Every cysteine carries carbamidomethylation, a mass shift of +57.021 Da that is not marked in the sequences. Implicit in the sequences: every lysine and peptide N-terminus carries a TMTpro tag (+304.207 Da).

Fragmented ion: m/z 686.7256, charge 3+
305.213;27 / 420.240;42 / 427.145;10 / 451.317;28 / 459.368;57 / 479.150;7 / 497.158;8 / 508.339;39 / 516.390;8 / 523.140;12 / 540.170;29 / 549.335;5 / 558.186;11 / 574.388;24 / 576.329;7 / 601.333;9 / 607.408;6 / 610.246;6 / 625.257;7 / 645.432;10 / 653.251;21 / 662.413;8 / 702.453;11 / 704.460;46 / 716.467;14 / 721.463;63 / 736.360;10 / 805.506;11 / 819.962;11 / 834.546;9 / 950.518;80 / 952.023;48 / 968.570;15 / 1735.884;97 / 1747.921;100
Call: DGVCVRVYTPVGK (very strong)
Elemental formula: C79[13C]14H154N20[15N]4O25S
Share of listed intensity explained: 27%
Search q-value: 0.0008
Observed mass: 2057.155 Da
Order not shown by the fragments: G2-V3, V5-V7
Annotation:
305.213;27 cleaved tag / 420.240;42 b1 / 427.145;10 unassigned / 451.317;28 y1 / 459.368;57 unassigned / 479.150;7 unassigned / 497.158;8 unassigned / 508.339;39 y2 / 516.390;8 unassigned / 523.140;12 unassigned / 540.170;29 unassigned / 549.335;5 unassigned / 558.186;11 unassigned / 574.388;24 unassigned / 576.329;7 b3 / 601.333;9 unassigned / 607.408;6 y3 / 610.246;6 unassigned / 625.257;7 unassigned / 645.432;10 unassigned / 653.251;21 unassigned / 662.413;8 unassigned / 702.453;11 unassigned / 704.460;46 y4 / 716.467;14 unassigned / 721.463;63 unassigned / 736.360;10 b4 / 805.506;11 y5 / 819.962;11 y12²⁺ / 834.546;9 unassigned / 950.518;80 unassigned / 952.023;48 unassigned / 968.570;15 y6 / 1735.884;97 unassigned / 1747.921;100 unassigned

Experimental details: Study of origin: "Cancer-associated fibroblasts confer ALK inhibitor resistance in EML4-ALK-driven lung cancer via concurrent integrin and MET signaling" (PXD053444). The sample was taken from Homo sapiens. Recorded for this sample: run type: fraction series; extract: whole proteome (no phospho-enrichment); tmt channels: vehicle (DMSO) or ALK inhibitor (AL1), monoculture or coculture with fibroblasts, 4 replicates each; fraction: 19. The digesting enzyme was trypsin. The mass spectrometer was Q Exactive.